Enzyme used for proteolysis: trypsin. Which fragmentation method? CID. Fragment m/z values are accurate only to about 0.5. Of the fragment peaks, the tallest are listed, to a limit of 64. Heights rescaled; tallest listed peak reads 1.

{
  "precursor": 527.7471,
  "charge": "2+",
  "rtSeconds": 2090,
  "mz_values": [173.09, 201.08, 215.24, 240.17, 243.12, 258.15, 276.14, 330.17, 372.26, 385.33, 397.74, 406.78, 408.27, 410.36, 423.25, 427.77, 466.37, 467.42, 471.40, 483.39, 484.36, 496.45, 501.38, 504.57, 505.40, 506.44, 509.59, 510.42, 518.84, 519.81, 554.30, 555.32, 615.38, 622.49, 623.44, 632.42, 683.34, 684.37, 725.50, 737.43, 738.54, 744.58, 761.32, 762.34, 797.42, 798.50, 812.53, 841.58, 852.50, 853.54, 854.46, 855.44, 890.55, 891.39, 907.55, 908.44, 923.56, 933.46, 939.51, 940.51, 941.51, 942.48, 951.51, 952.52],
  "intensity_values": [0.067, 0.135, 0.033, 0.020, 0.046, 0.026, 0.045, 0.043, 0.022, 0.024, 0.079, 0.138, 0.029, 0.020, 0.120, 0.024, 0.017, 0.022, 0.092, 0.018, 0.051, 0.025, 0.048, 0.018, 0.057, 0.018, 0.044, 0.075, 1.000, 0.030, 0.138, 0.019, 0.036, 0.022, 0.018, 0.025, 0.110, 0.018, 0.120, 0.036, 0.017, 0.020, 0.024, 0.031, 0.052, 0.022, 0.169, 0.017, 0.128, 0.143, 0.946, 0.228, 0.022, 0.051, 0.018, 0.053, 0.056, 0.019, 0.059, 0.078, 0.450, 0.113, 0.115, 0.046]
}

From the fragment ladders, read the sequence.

A precursor at m/z 527.7471 with charge 2+ means a neutral mass of 1053.480 Da.

In the y series, reading runs from the C-terminus and begins at water plus a proton (19.018):
y2 276.14: +257.12 = a gap consistent with A + W, or E + K/Q, or R + T
y3 423.25: +147.11 = F
y4 554.30: +131.05 = M
y5 683.34: +129.04 = E
y6 797.42: +114.08 = N
y7 854.46: +57.04 = G
y8 941.51: +87.05 = S
Whole peptide (MH+) minus the last y ion: 112.98 = L/I

b series from the N-terminal end, starting value H+ (1.007):
b2 201.08: +200.07 = a gap consistent with A + E, or C + P, or L/I + S, or T + V
b4 372.26: +171.18 = a gap consistent with G + N
b5 501.38: +129.12 = E
b6 632.42: +131.04 = M
b8 908.44: +276.02 = a gap consistent with E + F, or E + M(+15.99), or L/I + Y
From the final b ion to the whole peptide (MH+ minus water): 128.04 = K/Q

b 908.44 plus y 276.14 differs from the neutral mass plus two protons by 129.09 = E

Matched to LSGNEMFEK, 1053.480 Da calc. Telling L from I or K from Q takes more than these masses.

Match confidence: confident, 99%
Fragment assignments:
parent-H2O^2+: 518.84
y7: 854.46
y8: 941.51
y7 13C: 855.44
y4: 554.30
b2: 201.08
y3: 423.25
y8 13C: 942.48
y5: 683.34
y8^2+: 471.40
a2: 173.09
b8: 908.44
y6: 797.42
b8-NH3: 891.39
b5: 501.38
y2: 276.14
b6-NH3: 615.38
b7-NH3: 762.34
b6: 632.42
b7-H2O: 761.32
y7^2+: 427.77
y6 13C: 798.50
b8-H2O: 890.55
b4: 372.26
b3-H2O: 240.17
y4 13C: 555.32
y5 13C: 684.37